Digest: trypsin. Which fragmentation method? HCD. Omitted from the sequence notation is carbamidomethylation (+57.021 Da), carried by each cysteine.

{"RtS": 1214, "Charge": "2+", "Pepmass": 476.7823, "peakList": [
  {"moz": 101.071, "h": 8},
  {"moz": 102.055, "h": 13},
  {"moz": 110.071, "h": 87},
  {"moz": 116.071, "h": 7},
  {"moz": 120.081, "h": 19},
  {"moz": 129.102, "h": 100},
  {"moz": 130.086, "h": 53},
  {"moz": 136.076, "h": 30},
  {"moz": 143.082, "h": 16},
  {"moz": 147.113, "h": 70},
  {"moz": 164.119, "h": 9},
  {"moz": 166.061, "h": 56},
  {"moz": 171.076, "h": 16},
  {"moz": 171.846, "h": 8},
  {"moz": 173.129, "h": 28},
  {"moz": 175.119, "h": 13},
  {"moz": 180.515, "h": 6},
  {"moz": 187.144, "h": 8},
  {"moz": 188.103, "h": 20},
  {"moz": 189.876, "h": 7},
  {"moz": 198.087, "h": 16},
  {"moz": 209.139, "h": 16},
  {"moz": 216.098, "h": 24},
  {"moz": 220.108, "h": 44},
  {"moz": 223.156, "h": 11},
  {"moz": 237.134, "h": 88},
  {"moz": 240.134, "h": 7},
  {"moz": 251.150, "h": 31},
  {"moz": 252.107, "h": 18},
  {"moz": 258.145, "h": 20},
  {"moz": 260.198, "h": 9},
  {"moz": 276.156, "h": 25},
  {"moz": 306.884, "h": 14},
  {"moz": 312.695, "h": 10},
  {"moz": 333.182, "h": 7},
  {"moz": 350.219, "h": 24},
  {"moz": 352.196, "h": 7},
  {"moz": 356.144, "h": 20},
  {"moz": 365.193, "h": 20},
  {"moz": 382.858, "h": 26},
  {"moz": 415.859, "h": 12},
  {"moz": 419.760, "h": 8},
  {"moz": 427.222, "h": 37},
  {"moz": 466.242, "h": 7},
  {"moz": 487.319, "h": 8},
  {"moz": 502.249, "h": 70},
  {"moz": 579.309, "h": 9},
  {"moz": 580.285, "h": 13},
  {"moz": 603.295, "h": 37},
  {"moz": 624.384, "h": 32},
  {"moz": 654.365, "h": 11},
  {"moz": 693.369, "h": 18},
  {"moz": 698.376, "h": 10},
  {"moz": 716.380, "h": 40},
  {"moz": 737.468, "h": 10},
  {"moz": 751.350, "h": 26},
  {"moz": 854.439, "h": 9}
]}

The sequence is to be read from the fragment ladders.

For precursor m/z 476.7823 and charge 2+: neutral mass 951.550 Da.

From a start of water plus a proton (19.018), the y ions read from the C-terminal end:
y1 147.113: +128.095 = K
y2 260.198: +113.085 = L/I
y? 624.384: +364.186 = a gap that this step does not resolve
y? 737.468: +113.084 = L/I
From the last y ion to the whole peptide (MH+): 215.09 = a gap (could be N + T, or Q + S, in either order)

Stepping through the b ions from the N-terminus, beginning from a proton (1.007):
b2 216.098: +215.091 = a gap (could be N + T, or Q + S, in either order)
b4 466.242: +250.144 = a gap (could be H + L/I, in either order)
b5 580.285: +114.043 = N
b6 693.369: +113.084 = L/I
Last b -> MH+ - H2O (whole peptide): 241.18 = a gap (could be K + L/I, in either order)

The complement of y 624.384 lies 137.06 from b 466.242: H

What the steps support is <215.091>LHNLLK; they leave the rest open. I and L are not distinguished.

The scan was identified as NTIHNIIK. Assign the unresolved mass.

NT weighs 215.091, for the gap of 215.091.
Total: 951.550 Da calculated, 951.550 Da from the precursor.

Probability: 0.99
Assigned peaks: 110.071 [immonium H] | 129.102 [y1-H2O] | 130.086 [y1-NH3] | 147.113 [y1] | 188.103 [a2] | 198.087 [b2-H2O] | 216.098 [b2] | 260.198 [y2] | 312.695 [y5++] | 352.196 [int. TIH] | 365.193 [int. IHN] | 419.760 [y7++] | 466.242 [b4] | 580.285 [b5] | 624.384 [y5] | 693.369 [b6] | 737.468 [y6]